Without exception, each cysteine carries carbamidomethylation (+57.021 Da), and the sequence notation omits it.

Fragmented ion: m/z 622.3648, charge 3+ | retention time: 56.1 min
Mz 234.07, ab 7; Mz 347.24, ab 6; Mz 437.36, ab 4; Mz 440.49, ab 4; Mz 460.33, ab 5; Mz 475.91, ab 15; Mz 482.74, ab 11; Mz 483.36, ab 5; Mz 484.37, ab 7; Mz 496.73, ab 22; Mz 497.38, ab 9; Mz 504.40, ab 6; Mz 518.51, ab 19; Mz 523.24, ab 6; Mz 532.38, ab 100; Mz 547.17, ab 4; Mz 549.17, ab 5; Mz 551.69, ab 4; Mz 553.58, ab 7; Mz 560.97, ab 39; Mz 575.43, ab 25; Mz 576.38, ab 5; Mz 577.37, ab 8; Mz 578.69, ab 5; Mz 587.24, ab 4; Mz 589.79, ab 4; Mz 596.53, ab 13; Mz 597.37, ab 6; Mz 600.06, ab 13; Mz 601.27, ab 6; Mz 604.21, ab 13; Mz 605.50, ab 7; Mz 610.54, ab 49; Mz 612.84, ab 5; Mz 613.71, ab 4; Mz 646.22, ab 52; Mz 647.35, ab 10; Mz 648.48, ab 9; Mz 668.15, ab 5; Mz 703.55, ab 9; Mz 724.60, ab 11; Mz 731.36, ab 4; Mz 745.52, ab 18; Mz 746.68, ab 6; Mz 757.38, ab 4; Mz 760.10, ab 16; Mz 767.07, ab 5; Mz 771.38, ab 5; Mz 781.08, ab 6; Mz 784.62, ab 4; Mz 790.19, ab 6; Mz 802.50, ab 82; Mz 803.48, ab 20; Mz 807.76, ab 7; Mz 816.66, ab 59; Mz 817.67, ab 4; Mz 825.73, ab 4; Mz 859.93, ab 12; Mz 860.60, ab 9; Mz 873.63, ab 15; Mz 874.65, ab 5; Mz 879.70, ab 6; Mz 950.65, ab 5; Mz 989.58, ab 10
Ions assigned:
y3 347.24
y4 460.33
y5 575.43
y7 745.52
y8 802.50
y9 873.63
y9++ 437.36
b9 879.70
b9++ 440.49
b10++ 496.73
b11++ 532.38
b12++ 560.97
b13++ 610.54
b14++ 646.22
b15++ 703.55
b16++ 760.10
b17++ 816.66
b18++ 859.93
y8-H2O 784.62
y5 M+1 576.38
y7 M+1 746.68
y8 M+1 803.48
y9 M+1 874.65
Call: GGPVRAVLELAGVADILSK 0.99
Modifications: none | Molecular formula: C83H145N23O25 | Precursor mass error: -3.0 ppm | Share of listed intensity explained: 65% | Protein: Small ribosomal subunit protein uS5 (rpsE, P21467) | Protein's organism: Bacillus subtilis | Precursor neutral mass: 1864.073 Da | Order not shown by the fragments: G1-E9

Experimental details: In terms of species, the sample is from Bacillus subtilis subsp. subtilis str. 168. Sample details: strain: 168 trp+; material: cells (intracellular proteins); extract: Lys-C digest; method: LTQ Orbitrap Elite, CID. Ion dissociation was performed by CID. The fragment scans are low resolution (about ±0.5 m/z).